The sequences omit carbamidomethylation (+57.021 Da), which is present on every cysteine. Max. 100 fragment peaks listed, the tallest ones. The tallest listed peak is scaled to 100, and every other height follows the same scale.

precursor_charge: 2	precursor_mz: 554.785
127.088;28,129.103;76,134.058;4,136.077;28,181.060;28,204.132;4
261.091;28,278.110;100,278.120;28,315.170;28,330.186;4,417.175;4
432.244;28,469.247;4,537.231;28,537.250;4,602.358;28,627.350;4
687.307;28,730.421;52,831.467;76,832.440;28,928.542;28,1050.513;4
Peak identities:
ion	m/z
y2	204.132
y4	432.244
y6	602.358
y8	730.421
y9	831.467
b2	278.110
y1-H2O	129.103
y3-H2O	315.170
b2-NH3	261.091
imm. Y	136.077
Proposed sequence: YNTGAGIVEGK
Probability correct: 0.99
Molecular formula: C48H77N13O17 | Cleavages seen: 5 of 10 | Measured neutral mass: 1107.555 Da | Order not shown by the fragments: Y1-N2, G4-A5, G6-I7, V8-E9, G10-K11

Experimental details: Derived from Vitis vinifera. Apoplastic fluid from vacuum-infiltrated leaves; proteins precipitated with ammonium acetate in methanol, separated by 1D gel into two fractions, in-gel trypsin digestion; nanoLC425 Eksigent coupled to a TripleTOF 6600, search against NCBI Vitis vinifera. Sample details: material: leaf apoplastic fluid; extract: apoplastic proteins, methanol/ammonium acetate precipitated, in-gel trypsin digest. enzyme=trypsin. MS instrument: TripleTOF 6600.